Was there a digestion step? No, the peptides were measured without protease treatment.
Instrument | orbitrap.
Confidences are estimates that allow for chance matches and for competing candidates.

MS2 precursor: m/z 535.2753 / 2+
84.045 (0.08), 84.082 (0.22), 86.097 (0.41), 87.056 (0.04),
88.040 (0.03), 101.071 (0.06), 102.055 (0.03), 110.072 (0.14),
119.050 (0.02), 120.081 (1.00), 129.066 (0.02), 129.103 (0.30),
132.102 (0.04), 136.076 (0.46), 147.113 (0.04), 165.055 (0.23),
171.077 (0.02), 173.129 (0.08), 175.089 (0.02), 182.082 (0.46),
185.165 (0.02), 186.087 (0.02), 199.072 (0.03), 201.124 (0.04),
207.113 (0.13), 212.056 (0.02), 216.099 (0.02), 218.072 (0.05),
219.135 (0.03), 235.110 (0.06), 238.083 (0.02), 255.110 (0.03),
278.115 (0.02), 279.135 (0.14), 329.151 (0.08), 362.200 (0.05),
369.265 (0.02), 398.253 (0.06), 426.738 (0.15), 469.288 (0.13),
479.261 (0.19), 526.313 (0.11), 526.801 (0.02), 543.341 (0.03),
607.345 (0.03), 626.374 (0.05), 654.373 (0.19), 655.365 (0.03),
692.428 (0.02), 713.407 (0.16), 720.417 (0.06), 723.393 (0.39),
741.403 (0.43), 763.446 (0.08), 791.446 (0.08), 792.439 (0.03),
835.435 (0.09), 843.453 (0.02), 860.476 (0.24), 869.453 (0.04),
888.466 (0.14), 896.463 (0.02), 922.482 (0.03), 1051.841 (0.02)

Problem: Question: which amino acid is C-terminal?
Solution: That is tyrosine (Y).

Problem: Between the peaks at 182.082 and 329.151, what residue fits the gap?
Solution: It works out to 147.069, which fits phenylalanine (F) (residue mass 147.068).

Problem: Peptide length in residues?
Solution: 9 amino acid residues.

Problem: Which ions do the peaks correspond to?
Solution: y1 182.082, y2 329.151, b3 398.253, b4 469.288, b5 526.313, b6 654.373, b7 741.403, b8 888.466, b7-H2O 723.393, b7-H2O 2+ 362.200, a6 626.374, a7 713.407, a8 860.476, internal AG 129.066, internal GQ 186.087, internal SF-CO 207.113, internal QS 216.099, internal SF 235.110, Imm-Q-NH3 84.045, Imm-L/I 86.097, Imm-Q 101.071, Imm-F 120.081, Imm-Y 136.076

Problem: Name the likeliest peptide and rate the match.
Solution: RQLAGQSFY - almost certain